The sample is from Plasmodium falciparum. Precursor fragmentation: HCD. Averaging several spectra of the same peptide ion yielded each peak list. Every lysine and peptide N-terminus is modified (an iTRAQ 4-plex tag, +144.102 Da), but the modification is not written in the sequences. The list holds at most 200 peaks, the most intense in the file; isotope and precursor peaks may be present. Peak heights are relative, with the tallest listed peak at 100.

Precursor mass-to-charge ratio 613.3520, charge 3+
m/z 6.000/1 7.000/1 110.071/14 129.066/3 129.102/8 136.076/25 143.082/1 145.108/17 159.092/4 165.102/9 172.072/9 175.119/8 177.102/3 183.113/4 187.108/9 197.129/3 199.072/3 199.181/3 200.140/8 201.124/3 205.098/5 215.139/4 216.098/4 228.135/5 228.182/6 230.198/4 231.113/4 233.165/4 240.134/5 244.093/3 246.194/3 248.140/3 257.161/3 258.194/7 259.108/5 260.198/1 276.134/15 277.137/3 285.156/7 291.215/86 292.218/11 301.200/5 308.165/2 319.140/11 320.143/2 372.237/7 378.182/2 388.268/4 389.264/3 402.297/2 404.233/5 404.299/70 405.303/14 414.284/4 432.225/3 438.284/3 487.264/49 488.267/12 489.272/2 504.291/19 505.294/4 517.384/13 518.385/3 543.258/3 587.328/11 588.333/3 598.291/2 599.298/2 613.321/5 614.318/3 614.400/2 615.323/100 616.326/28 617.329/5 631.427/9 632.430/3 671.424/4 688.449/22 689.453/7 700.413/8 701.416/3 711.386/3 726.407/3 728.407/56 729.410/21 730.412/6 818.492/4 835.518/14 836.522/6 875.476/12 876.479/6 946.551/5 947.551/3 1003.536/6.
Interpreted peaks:
m/z 291.215: y1
m/z 404.299: y2
m/z 517.384: y3
m/z 631.427: y4
m/z 688.449: y5
m/z 835.518: y6
m/z 258.194: b1
m/z 372.237: b2
m/z 487.264: b3
m/z 615.323: b4
m/z 728.407: b5
m/z 875.476: b6
m/z 1003.536: b7
m/z 671.424: y5-NH3
m/z 818.492: y6-NH3
m/z 946.551: y7-NH3
m/z 598.291: b4-NH3
m/z 711.386: b5-NH3
m/z 230.198: a1
m/z 587.328: a4
m/z 700.413: a5
m/z 172.072: GN internal
m/z 177.102: FG-CO internal
m/z 200.140: NI-CO internal
m/z 205.098: FG internal
m/z 216.098: DQ-CO internal
m/z 228.135: NI internal
m/z 244.093: DQ internal
m/z 248.140: FQ-CO internal
m/z 276.134: FQ internal
m/z 285.156: GNI internal
m/z 319.140: FGN internal
m/z 432.225: FGNI internal
m/z 145.108: whole tag
m/z 277.137: FQ internal 13C
m/z 292.218: y1 13C
m/z 320.143: FGN internal 13C
m/z 405.303: y2 13C
m/z 488.267: b3 13C
m/z 489.272: b3 13C2
m/z 518.385: y3 13C
m/z 588.333: a4 13C
m/z 616.326: b4 13C
m/z 617.329: b4 13C2
m/z 632.430: y4 13C
m/z 689.453: y5 13C
m/z 701.416: a5 13C
m/z 729.410: b5 13C
m/z 730.412: b5 13C2
m/z 836.522: y6 13C
m/z 876.479: b6 13C
m/z 947.551: y7-NH3 13C
Proposed peptide: INDQIFQFGNIIK (firm)
Modifications: only the fixed ones | Chemical formula: C80[13C]6H136N20[15N]2O22 | Explained intensity: 78% | Cleavages seen: 12 of 12 | Order not fixed by the main ion series: none